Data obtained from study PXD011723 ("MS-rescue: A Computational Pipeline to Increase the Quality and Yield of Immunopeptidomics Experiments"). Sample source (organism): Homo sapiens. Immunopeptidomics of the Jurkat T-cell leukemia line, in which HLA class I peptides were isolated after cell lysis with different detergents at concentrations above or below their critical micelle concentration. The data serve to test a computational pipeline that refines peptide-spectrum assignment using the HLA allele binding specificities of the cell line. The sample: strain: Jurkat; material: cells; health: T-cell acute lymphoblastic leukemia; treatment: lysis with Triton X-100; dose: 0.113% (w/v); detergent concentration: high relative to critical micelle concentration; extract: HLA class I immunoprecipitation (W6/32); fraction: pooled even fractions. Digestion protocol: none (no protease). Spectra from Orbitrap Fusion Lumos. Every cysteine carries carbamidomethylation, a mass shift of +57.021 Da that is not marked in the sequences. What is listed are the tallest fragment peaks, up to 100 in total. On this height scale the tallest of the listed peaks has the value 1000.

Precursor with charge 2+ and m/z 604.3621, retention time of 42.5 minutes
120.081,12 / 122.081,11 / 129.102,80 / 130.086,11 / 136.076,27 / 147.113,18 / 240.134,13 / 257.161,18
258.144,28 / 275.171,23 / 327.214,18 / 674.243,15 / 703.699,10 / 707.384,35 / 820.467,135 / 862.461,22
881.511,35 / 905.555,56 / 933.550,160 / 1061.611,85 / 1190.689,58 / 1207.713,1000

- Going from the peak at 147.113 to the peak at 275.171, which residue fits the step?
  The difference is 128.058, which corresponds to glutamine (Q), residue mass 128.059.

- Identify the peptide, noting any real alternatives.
  GLRPGPELIQK 99%

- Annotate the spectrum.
  147.11 -> y1, 275.17 -> y2, 881.51 -> y8, 327.21 -> b3, 707.38 -> b7, 820.47 -> b8, 933.55 -> b9, 1061.61 -> b10, 129.10 -> y1-H2O, 130.09 -> y1-NH3, 257.16 -> y2-H2O, 258.14 -> y2-NH3, 905.56 -> a9, 1207.71 -> parent